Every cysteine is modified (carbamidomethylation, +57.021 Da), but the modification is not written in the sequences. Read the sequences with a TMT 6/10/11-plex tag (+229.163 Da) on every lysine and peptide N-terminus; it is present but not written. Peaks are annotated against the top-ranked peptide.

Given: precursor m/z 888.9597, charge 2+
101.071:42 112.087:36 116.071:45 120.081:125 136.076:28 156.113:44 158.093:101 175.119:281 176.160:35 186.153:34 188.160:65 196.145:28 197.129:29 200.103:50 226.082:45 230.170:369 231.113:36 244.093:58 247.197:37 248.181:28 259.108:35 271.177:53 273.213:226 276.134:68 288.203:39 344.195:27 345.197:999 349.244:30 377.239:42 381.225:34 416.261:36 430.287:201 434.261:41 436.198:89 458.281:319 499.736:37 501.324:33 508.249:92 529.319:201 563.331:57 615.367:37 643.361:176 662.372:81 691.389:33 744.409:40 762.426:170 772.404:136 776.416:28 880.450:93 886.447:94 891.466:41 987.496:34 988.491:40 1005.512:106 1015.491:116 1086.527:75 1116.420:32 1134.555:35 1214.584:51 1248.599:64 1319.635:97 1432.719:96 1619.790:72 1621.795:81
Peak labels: y1+ (175.119), y2+ (288.203), y3+ (416.261), y4+ (563.331), y5+ (691.389), y6+ (762.426), y7+ (891.466), y8+ (1005.512), y9+ (1134.555), y10+ (1248.599), y11+ (1319.635), y12+ (1432.719), b1+ (345.197), b2+ (458.281), b3+ (529.319), b4+ (643.361), b5+ (772.404), b6+ (886.447), b7+ (1015.491), b8+ (1086.527), b9+ (1214.584), y1-NH3+ (158.093), y2-NH3+ (271.177), y8-H2O+ (987.496), y8-NH3+ (988.491), a2+ (430.287), a3+ (501.324), a4+ (615.367), a5+ (744.409), prec-NH3++ (880.450), internal AQ (200.103), internal NE-H2O (226.082), internal NE (244.093), internal QF (276.134), Imm-Q (101.071), Imm-R-NH3 (112.087), Imm-F (120.081), cleaved tag (230.170)
Candidate: DIANENEAQFQIR
Est. probability: 99%
Modified residues: only the fixed ones
Calculated mass: 1775.9005 Da
Precursor error: +2.4 ppm
Cleavages seen: 12 of 12
Protein: AP-1 complex subunit beta-1 (Ap1b1, O35643)
Residues: 849-861
Species: Mus musculus
Observed mass: 1775.905 Da
Further peaks fit a co-eluting peptide: FGLDNYQCDCTR (2+, m/z 889.40): b2+ (434.261), y3+ (436.198), b4+ (662.372), b5+ (776.416), y8+ (1116.420)

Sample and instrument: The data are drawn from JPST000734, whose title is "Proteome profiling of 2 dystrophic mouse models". The biological material was derived from Mus musculus. Sample details: strain: C57BL/6 background; material: tibialis anterior muscle; health: mixed: healthy and Duchenne muscular dystrophy models; multiplexed genotypes: wild type, mdx, mdx52 (3 mice each); fraction: IEF fraction 22. Peptides were produced with trypsin as the protease. Tandem mass spectra were obtained on Q Exactive by means of HCD fragmentation.